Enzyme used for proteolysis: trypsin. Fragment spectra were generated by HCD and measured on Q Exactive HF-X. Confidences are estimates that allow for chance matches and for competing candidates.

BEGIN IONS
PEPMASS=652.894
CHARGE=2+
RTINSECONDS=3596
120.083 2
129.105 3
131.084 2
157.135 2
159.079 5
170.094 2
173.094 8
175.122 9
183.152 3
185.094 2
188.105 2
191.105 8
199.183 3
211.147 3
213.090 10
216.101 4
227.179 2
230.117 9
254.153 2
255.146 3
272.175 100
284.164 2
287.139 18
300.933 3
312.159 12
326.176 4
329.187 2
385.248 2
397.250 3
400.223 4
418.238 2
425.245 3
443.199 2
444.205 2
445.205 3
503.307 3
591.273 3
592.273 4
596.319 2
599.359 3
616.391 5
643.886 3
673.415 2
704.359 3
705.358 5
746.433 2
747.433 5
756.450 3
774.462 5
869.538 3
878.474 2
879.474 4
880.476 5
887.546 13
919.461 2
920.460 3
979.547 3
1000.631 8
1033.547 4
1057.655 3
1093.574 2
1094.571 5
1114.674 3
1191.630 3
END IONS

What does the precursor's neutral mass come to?
The value is 1303.773 Da, the product of (m/z − 1.00728) and 2.

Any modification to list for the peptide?
No, there is none to report.

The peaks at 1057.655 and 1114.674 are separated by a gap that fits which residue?
They sit 57.019 apart, and that matches glycine (G) (residue mass 57.021).

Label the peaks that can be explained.
191.11 (y2 +TA), 418.24 (y5 +IGG), 503.31 (b5), 616.39 (b6 +L), 673.42 (b7 +G), 774.46 (b8 +T), 887.55 (b9 +I), 1000.63 (b10 +I), 1057.66 (b11 +G), 1114.67 (b12 +G), 173.09 (y2-H2O), 230.12 (y3-H2O), 287.14 (y4-H2O), 400.22 (y5-H2O), 599.36 (b6-NH3), 756.45 (b8-H2O), 869.54 (b9-H2O), 643.89 (precursor-H2O++), 216.10 (internal GGT), 329.19 (internal IGGT), 385.25 (internal LLGT), 120.08 (F immonium)

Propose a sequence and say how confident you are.
KGGFLLGTIIGGTA
How sure: firm, 99%

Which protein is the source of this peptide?
General stress protein (CKN69_12840, A0A5F0MDC3, Carnobacterium divergens), residues 4 to 17 (not unique: other genes encoding it, 1).

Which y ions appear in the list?
y2 and y5.

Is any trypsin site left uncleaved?
The enzyme failed to cut after K1, giving a count of 1.